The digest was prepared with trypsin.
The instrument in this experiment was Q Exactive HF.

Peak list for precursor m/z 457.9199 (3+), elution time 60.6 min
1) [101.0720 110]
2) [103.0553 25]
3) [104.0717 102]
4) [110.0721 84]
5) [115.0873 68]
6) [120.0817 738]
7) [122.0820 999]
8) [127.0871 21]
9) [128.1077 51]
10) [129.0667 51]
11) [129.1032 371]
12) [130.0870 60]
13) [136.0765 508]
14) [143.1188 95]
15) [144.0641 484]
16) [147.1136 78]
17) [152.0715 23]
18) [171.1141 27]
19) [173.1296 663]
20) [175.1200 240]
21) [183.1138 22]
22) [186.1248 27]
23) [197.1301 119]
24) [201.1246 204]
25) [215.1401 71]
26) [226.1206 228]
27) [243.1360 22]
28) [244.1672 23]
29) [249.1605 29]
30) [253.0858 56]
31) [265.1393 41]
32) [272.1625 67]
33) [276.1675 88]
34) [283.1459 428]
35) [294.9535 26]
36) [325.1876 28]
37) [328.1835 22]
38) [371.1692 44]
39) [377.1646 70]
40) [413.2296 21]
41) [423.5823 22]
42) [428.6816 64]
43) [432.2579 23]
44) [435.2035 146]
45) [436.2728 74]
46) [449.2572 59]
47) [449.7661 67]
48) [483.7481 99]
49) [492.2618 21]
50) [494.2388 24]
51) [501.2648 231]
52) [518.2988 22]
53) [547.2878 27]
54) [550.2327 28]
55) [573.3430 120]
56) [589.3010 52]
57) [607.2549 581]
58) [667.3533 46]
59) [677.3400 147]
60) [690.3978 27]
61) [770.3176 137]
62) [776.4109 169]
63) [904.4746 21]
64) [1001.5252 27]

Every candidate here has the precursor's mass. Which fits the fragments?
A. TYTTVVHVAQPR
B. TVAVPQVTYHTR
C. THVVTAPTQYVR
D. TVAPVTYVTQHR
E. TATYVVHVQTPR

B fits best.

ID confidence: 99%
Annotated peaks: 175.1200: y1 | 276.1675: y2 | 413.2296: y3 | 677.3400: y5 | 776.4109: y6 | 904.4746: y7 | 1001.5252: y8 | 501.2648: y8++ | 201.1246: b2 | 272.1625: b3 | 492.2618: y8-H2O++ | 183.1138: b2-H2O | 173.1296: a2 | 244.1672: a3 | 325.1876: int VPQ | 589.3010: int PQVTY | 101.0720: immonium Q | 110.0721: immonium H | 136.0765: immonium Y